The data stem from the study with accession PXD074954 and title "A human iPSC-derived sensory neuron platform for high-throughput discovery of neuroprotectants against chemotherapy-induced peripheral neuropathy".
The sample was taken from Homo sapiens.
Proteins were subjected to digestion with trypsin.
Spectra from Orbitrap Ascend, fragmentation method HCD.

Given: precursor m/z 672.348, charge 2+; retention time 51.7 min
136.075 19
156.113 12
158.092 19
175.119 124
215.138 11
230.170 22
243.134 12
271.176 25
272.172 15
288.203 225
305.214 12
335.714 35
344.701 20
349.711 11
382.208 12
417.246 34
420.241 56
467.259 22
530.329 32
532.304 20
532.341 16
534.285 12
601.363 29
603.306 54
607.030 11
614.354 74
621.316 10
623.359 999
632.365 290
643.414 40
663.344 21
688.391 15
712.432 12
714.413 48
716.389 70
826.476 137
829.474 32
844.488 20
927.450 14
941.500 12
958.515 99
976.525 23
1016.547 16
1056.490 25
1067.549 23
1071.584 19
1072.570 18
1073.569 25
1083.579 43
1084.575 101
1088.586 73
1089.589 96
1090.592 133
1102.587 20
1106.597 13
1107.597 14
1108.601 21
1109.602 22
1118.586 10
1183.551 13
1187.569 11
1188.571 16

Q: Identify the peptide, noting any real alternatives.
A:
1) [TMTpro]-DNS[Phospho]ILEIR: 99%

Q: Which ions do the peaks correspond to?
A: y1-NH3 158.092, y1 175.119, internal-LE-CO 215.138, internal-LE 243.134, y2-NH3 271.176, y2 288.203, intact tag 305.214, y3 417.246, b1 420.241, y4 530.329, b2 534.285, b3-H3PO4 603.306, p-H3PO4^2 623.359, y5 643.414, p-H2O^2 663.344, y6-H3PO4 712.432, b4-H3PO4 716.389, y7-H3PO4 826.476, b5-H3PO4 829.474, b5 927.450, b6-H3PO4 958.515, b6 1056.490

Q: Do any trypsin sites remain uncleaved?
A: Zero.